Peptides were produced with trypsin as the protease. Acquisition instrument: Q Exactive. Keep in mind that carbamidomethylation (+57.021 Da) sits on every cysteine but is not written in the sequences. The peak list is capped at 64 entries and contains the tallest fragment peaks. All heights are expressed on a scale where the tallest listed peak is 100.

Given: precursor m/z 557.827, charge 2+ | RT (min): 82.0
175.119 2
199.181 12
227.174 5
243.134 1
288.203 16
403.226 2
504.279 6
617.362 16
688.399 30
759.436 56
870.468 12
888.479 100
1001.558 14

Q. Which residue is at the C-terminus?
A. It is arginine (R).

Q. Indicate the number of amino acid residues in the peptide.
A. The peptide is 10 residues long.

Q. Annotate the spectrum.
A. [(175.119, "y1 +R"), (288.203, "y2 +L"), (403.226, "y3 +D"), (504.279, "y4 +T"), (617.362, "y5 +L"), (688.399, "y6 +A"), (759.436, "y7 +A"), (888.479, "y8 +E"), (1001.558, "y9 +L"), (227.174, "b2 +LL"), (870.468, "y8-H2O"), (199.181, "a2"), (243.134, "int LE")]

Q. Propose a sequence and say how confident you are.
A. LLEAALTDLR, 99%

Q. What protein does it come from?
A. Sushi domain-containing protein 2 (SUSD2, Q9UGT4), residues 473 to 482.

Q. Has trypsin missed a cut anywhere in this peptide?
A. No, none.

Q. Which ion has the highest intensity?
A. The peak at m/z 888.479 comes from y8, that is, the last 8 residues (EAALTDLR), charge 1+.

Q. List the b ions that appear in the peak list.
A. b2.